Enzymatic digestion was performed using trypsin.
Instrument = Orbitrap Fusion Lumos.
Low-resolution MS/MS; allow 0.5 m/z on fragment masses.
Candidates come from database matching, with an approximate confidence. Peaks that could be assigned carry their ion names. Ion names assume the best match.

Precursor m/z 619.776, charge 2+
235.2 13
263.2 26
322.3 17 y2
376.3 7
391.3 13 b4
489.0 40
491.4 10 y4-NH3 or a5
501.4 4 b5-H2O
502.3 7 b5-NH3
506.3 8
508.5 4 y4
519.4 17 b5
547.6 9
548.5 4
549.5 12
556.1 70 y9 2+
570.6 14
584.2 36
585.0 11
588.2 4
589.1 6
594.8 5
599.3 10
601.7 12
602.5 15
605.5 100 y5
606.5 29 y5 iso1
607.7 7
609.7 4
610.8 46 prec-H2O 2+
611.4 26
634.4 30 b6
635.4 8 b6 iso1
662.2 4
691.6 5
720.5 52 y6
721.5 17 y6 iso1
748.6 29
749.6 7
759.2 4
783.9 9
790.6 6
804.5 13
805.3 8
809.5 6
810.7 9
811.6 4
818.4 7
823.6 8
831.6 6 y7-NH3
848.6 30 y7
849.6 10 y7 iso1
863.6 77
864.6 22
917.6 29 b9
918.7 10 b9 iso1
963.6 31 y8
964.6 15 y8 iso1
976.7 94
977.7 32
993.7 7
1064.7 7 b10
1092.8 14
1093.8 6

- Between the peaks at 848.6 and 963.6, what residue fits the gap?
  Delta = 115.0; match: aspartate (D) (residue mass 115.0).

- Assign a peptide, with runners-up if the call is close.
  GAFDQDPGEFR - 99%

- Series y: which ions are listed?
  y2, y4, y5, y6, y7, y8 and y9.

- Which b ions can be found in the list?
  b4, b5, b6, b9 and b10.

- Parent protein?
  Mg-protoporphyrin IX chelatase (SELMODRAFT_235795, D8T1P5), residues 244 to 254 (shared; other genes: 1).

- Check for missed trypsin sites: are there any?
  No.